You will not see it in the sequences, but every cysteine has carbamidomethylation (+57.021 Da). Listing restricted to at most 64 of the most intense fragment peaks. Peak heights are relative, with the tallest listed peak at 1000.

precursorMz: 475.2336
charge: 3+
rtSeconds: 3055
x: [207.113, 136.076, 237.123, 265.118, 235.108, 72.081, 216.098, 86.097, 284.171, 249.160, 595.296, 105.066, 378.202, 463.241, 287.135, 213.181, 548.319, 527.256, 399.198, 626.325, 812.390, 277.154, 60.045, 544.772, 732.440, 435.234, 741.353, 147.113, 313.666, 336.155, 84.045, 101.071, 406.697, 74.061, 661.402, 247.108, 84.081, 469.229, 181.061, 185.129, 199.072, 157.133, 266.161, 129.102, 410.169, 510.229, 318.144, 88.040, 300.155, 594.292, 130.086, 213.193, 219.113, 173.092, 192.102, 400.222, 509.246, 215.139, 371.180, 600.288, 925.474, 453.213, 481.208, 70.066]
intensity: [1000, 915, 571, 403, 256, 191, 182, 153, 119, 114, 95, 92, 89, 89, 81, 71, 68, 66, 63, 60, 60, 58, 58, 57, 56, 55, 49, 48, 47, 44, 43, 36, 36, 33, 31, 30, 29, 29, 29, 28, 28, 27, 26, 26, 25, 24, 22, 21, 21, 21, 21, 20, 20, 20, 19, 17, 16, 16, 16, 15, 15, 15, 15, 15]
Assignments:
72.08 Imm-V
74.06 y1 2+
84.05 Imm-Q-NH3
84.08 Imm-K-NH3
86.10 Imm-L/I
88.04 Imm-D
101.07 Imm-Q
129.10 y1-H2O
130.09 y1-NH3
136.08 Imm-Y
147.11 y1
157.13 int LA-CO
185.13 int LA
207.11 a2
235.11 b2
237.12 int YT-CO
247.11 int YT-H2O
249.16 int YL-CO
265.12 int YT
266.16 y2-H2O
277.15 int YL
284.17 y2
300.16 int LAD
313.67 y5 2+
318.14 b3-H2O
336.16 b3
371.18 y6 2+
378.20 int TYL
399.20 y3
406.70 y7 2+
463.24 y8 2+
469.23 precursor-H2O 3+
481.21 b4-H2O
509.25 y4-H2O
510.23 y4-NH3
527.26 y4
544.77 y9 2+
594.29 b5-H2O
595.30 y10 2+
626.33 y5
741.35 y6
812.39 y7
925.47 y8
Likeliest peptide: AYTYLADVQDHK
Reliability: 99%
Calculated monoisotopic mass: 1422.6779 Da
Precursor error: +0.7 ppm
Source protein: Large subunit ribosomal protein L22 (CNAG_06447, J9VZ02)
Species: Cryptococcus neoformans
Order not shown by the fragments: A1-Y2
Another precursor seems to contribute: SQAILPYR, 2+, precursor 474.27. Ions: b2 216.10, b3 287.14, b4 400.22, y3 435.23, y4 548.32, y5 661.40, y6 732.44

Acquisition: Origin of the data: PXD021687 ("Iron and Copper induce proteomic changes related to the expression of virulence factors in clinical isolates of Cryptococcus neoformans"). Derived from Cryptococcus neoformans VNI. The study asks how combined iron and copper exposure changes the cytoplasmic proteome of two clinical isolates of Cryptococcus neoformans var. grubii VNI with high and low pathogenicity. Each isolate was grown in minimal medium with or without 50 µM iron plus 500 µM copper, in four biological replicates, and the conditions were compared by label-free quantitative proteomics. Recorded for this sample: strain: clinical isolate 2807 (VNI); material: cytoplasmic protein extract of yeast cells; medium: minimal medium. The peptides come from proteins digested with trypsin. Which instrument? Q Exactive HF.